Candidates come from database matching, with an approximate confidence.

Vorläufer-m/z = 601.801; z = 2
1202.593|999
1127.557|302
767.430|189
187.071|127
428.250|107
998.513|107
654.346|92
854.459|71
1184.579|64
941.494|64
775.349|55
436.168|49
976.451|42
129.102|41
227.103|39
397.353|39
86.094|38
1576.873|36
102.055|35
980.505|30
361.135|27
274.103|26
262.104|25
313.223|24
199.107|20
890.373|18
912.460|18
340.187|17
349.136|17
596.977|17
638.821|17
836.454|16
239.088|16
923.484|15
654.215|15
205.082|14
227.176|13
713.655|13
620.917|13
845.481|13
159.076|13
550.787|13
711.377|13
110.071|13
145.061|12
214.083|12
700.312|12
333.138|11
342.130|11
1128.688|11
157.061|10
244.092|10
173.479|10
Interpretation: KALDPEISSGEG
Confidence in the match: firm, 99%
Molecular formula: C50H83N13O21
Theoretical neutral mass: 1201.5826 Da
Explained intensity: 83%
Bond coverage: 8 of 11
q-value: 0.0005
Source protein: Desmocollin-1 (DSC1, Q08554)
Location: 494-505
Measured neutral mass: 1201.587 Da
Order not fixed by the main ion series: K1-L3, P5-E6
Ions assigned: {"immonium E": 102.055, "int SG": 145.061, "y_2-18": 187.071, "int PE-28": 199.107, "y_2": 205.082, "int PE": 227.103, "y_3-18": 244.092, "y_3": 262.104, "int SGE": 274.103, "b_3": 313.223, "int PEI": 340.187, "int DPE": 342.130, "y_4": 349.136, "int SSGE": 361.135, "b_4": 428.250, "y_5": 436.168, "b_6": 654.346, "b_7": 767.430, "y_8": 775.349, "b_8-18": 836.454, "b_8": 854.459, "y_9": 890.373, "b_9-18": 923.484, "b_9": 941.494, "b_10-18": 980.505, "b_10": 998.513, "b_11": 1127.557, "precursor": 1202.593}

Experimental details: The sample originates from Homo sapiens. Undigested sample; no protease applied. Instrument: Orbitrap Fusion.